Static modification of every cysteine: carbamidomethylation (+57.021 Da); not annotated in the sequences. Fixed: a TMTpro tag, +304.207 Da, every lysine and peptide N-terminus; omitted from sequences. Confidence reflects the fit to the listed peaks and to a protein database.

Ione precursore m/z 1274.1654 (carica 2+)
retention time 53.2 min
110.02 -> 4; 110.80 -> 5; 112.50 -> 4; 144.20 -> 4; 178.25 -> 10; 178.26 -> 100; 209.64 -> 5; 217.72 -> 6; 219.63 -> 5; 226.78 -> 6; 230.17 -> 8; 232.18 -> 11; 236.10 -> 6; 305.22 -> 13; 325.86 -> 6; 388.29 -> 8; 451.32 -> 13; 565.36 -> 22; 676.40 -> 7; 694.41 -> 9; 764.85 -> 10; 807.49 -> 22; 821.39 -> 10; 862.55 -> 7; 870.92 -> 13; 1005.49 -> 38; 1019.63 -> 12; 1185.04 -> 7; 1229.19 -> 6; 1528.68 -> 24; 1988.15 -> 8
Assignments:
451.32	y1 +K
565.36	y2 +N
694.41	y3 +E
807.49	y4 +L
1019.63	y6 +LV
1005.49	b6
1528.68	b11
764.85	b11^2+
821.39	b12^2+ +L
870.92	b13^2+ +V
676.40	y3-18
305.22	whole tag
Peptide call: EADRNDSGTYDLVLENK (confidence 90%)
Theoretical neutral mass: 2546.3110 Da
Precursor error: +2.1 ppm
Share of listed intensity explained: 47%
Backbone bonds with an ion: 7 of 16
Protein: Titin (Ttn, A2ASS6)
Protein positions: 31985-32001
Precursor neutral mass: 2546.316 Da
Order not fixed by the main ion series: E1-D6, S7-D11

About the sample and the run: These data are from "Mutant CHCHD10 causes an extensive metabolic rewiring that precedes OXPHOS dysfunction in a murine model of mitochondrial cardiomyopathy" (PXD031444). The biological material was derived from Mus musculus. The sample: material: heart. Digestion: trypsin. The spectra come from Orbitrap Fusion Lumos, and fragmentation was by HCD.